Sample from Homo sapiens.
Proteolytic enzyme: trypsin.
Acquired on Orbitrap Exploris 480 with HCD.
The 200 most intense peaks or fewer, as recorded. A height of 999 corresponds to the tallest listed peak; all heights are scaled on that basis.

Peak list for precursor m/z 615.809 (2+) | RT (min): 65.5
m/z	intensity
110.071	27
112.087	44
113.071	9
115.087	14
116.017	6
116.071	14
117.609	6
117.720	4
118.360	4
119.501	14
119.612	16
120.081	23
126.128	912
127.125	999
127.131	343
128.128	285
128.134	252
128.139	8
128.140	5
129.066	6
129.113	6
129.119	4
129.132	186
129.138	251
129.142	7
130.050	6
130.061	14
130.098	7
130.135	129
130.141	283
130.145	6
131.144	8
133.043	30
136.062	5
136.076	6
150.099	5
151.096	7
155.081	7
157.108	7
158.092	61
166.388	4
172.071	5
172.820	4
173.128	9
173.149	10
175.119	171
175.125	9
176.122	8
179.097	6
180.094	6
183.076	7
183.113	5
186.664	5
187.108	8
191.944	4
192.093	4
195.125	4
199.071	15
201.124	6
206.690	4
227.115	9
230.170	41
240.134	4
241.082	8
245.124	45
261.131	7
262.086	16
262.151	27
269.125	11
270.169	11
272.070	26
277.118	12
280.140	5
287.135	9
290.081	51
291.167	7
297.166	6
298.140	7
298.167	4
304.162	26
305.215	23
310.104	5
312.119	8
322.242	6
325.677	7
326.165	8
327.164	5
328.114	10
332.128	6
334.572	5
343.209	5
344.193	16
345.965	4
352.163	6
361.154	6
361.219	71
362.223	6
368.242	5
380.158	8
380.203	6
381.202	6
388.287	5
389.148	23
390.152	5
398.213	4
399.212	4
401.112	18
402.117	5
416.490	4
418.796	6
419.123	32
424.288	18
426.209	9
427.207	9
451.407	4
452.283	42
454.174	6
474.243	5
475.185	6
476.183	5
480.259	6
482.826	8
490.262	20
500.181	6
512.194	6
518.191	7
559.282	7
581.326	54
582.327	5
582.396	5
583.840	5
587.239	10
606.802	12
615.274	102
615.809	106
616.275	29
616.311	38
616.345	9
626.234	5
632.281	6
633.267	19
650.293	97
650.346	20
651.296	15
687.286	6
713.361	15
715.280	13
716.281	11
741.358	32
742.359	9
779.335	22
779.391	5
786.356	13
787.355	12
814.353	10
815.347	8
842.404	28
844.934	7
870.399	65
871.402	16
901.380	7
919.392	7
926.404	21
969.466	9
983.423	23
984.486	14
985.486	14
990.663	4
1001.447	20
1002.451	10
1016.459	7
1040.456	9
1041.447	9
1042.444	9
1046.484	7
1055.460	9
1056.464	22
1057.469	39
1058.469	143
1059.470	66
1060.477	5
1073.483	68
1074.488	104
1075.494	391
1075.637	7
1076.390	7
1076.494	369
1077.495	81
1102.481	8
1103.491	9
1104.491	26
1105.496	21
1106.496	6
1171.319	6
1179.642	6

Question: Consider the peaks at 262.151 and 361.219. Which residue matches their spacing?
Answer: The two peaks differ by 99.068; this matches valine (V), residue mass 99.068.

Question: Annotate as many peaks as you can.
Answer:
m/z 112.087: immonium R-NH3
m/z 120.081: immonium F
m/z 126.128: reporter ion
m/z 127.125: reporter ion
m/z 127.131: reporter ion
m/z 128.128: reporter ion
m/z 128.134: reporter ion
m/z 128.139: reporter ion
m/z 128.140: reporter ion
m/z 129.113: immonium R
m/z 129.132: reporter ion
m/z 129.138: reporter ion
m/z 129.142: reporter ion
m/z 130.135: reporter ion
m/z 130.141: reporter ion
m/z 130.145: reporter ion
m/z 131.144: reporter ion
m/z 133.043: immonium C(cam)
m/z 157.108: y1-H2O
m/z 158.092: y1-NH3
m/z 175.119: y1
m/z 176.122: y1 isotope
m/z 245.124: y2-NH3
m/z 262.151: y2
m/z 305.215: tag ion
m/z 343.209: y3-H2O
m/z 344.193: y3-NH3
m/z 361.219: y3
m/z 362.223: y3 isotope
m/z 389.148: int C(cam)EV
m/z 390.152: int C(cam)EV isotope
m/z 401.112: int EC(cam)E-H2O
m/z 402.117: int EC(cam)E-H2O isotope
m/z 419.123: int EC(cam)E
m/z 424.288: a1
m/z 452.283: b1
m/z 476.183: int C(cam)EVS
m/z 490.262: y4
m/z 518.191: int EC(cam)EV
m/z 581.326: b2
m/z 582.327: b2 isotope
m/z 606.802: prec-H2O++
m/z 615.809: prec++
m/z 616.311: prec++ isotope
m/z 632.281: y5-H2O
m/z 633.267: y5-NH3
m/z 650.293: y5
m/z 651.296: y5 isotope
m/z 713.361: a3
m/z 741.358: b3
m/z 742.359: b3 isotope
m/z 779.335: y6
m/z 842.404: a4
m/z 870.399: b4
m/z 871.402: b4 isotope
m/z 969.466: b5

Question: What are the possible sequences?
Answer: (tmtpro)-FEC(cam)EVSR
Confidence: very high, 99%
Next best: -

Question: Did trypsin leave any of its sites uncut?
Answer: No site was missed.